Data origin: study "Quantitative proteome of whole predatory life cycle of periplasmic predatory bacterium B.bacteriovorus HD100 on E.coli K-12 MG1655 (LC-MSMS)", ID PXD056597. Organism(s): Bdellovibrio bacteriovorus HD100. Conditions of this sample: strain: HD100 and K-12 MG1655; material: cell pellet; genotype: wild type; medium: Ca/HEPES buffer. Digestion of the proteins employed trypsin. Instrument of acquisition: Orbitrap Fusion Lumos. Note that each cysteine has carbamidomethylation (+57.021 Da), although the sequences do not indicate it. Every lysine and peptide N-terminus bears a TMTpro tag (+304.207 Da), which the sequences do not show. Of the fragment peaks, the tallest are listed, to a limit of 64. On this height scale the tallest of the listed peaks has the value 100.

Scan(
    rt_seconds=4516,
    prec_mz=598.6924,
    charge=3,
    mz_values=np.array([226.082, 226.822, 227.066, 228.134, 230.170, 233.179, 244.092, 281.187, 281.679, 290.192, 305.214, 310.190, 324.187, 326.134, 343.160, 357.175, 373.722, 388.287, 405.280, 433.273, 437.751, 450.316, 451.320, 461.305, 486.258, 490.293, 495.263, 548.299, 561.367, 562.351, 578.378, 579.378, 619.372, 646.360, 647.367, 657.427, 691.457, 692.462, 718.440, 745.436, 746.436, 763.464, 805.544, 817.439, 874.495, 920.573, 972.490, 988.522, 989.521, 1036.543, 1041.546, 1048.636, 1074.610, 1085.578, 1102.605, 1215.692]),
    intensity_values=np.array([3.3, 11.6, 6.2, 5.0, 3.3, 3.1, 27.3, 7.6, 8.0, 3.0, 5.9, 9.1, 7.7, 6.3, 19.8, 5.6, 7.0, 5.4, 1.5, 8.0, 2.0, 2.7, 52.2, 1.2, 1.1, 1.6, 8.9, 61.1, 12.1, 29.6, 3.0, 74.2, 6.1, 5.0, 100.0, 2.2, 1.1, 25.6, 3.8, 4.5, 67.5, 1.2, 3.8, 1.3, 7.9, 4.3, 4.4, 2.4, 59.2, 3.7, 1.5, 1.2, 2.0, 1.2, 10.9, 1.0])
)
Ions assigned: 228.13 internal-VQ, 244.09 internal-QD, 281.68 y2-NH3++, 290.19 y2++, 305.21 intact tag, 343.16 internal-VQD, 357.18 internal-QDL, 405.28 a1+, 433.27 b1+, 451.32 y1+, 548.30 b2+, 561.37 y2-H2O+, 562.35 y2-NH3+, 579.38 y2+, 619.37 a3+, 647.37 b3+, 692.46 y3+, 718.44 a4+, 746.44 b4+, 805.54 y4+, 874.50 b5+, 920.57 y5+, 972.49 b6-NH3+, 989.52 b6+, 1048.64 y6+, 1074.61 a7+, 1085.58 b7-NH3+, 1102.61 b7+, 1215.69 b8+
Interpretation: QDVVQDLIQK - confident, 99%
Mods: only the fixed ones
Cleavages seen: 9 of 9
From protein: Trigger factor (tig, Q6MH01)
Residues: 64-73
Taxon: Bdellovibrio bacteriovorus
Precursor neutral mass: 1793.055 Da